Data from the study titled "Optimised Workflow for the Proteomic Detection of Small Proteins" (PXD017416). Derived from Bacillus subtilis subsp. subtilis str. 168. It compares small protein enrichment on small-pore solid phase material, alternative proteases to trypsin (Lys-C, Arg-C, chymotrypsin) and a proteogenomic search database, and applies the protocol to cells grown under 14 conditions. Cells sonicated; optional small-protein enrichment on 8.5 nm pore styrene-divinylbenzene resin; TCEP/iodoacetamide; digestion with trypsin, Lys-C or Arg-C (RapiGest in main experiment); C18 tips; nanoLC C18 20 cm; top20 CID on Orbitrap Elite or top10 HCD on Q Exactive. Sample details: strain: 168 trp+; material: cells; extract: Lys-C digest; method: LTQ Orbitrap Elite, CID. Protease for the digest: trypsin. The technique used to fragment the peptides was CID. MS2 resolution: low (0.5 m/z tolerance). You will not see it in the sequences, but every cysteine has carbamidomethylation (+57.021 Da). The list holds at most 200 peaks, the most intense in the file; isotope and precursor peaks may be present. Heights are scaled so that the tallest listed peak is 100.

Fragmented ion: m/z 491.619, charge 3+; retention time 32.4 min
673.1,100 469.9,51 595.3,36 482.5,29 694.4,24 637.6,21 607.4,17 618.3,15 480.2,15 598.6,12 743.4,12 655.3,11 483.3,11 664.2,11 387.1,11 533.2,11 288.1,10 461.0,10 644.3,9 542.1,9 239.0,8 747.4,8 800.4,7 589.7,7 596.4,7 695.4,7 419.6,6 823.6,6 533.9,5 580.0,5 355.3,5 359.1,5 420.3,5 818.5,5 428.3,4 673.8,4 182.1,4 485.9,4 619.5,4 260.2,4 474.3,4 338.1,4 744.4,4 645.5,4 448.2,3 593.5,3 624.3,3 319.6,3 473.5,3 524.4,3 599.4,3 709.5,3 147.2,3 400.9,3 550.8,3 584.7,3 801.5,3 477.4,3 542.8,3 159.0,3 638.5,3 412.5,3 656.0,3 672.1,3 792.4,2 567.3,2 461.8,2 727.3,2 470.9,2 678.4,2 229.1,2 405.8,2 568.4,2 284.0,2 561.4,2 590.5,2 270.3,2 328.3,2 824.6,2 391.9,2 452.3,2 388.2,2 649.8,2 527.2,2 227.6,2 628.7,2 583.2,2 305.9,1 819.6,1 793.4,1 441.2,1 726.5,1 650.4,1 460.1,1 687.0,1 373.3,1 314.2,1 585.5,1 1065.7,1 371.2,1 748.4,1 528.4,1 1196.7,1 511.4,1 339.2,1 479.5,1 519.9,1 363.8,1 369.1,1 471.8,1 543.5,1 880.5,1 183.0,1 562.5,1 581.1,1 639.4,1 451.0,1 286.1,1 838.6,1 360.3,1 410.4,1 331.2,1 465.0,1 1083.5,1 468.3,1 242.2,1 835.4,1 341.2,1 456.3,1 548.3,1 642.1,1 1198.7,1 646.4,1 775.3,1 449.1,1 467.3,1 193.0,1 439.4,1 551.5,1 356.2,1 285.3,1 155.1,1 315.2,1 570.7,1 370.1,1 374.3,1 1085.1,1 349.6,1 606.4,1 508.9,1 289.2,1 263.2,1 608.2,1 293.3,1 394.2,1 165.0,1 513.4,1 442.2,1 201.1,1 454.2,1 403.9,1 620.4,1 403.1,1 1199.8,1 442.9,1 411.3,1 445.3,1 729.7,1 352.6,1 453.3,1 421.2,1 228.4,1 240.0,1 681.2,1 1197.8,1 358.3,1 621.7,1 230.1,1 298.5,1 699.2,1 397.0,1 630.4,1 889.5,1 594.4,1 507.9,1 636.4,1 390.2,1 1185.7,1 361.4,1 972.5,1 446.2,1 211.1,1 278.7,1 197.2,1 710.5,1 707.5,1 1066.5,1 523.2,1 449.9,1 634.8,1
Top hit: KADRIAAEGSTLIK - firm
Formula: C63H113N19O21; Calculated mass: 1471.8358 Da; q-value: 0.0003; Organism: Bacillus subtilis; Observed mass: 1471.835 Da; Order taken from the database: R4-A6, G9-S10
Peak assignments: 147.2 y1; 182.1 b2-H2O; 260.2 y2; 387.1 y11+++; 428.3 b8++; 474.3 y4; 542.1 b11-H2O++ or b11-NH3++; 550.8 b11++; 567.3 b5-NH3; 580.0 y11++; 598.6 b12-H2O++; 607.4 b12++; 618.3 y6; 619.5 y6 iso1; 637.6 y12++; 655.3 b6; 664.2 b13++ or y13-H2O++; 673.1 y13++; 747.4 y7; 748.4 y7 iso1; 818.5 y8; 819.6 y8 iso1